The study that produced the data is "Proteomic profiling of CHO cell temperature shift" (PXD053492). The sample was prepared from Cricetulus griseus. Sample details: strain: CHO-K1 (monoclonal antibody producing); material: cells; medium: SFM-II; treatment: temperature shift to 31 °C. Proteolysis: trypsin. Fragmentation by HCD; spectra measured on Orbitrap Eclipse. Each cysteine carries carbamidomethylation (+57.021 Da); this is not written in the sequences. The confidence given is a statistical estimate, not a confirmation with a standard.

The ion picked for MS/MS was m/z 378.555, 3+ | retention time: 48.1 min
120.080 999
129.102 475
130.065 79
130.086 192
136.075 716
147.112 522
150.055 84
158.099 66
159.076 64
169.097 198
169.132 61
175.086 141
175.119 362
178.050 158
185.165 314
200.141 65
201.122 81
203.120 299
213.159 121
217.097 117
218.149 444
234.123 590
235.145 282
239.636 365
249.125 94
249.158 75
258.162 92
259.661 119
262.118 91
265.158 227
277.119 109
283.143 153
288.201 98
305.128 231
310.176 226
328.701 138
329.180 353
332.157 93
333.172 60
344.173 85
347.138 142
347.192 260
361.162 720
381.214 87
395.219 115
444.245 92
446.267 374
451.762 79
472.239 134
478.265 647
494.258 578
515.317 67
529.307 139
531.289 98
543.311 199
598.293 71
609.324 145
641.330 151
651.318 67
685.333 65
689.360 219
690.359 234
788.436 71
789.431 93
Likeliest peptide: VKDSILPAYK
Match probability: 98%
Modified residues: none; Monoisotopic mass: 1132.6492 Da; Bonds covered: 5 of 9
What each peak is:
* 147.11 = y1
* 310.18 = y2
* 381.21 = y3
* 478.27 = y4
* 239.64 = y4²⁺
* 543.31 = b5
* 328.70 = b6²⁺
* 129.10 = y1-H2O
* 130.09 = y1-NH3
* 515.32 = a5
* 332.16 = internal PAY
* 444.25 = internal KDSI
* 136.08 = immonium Y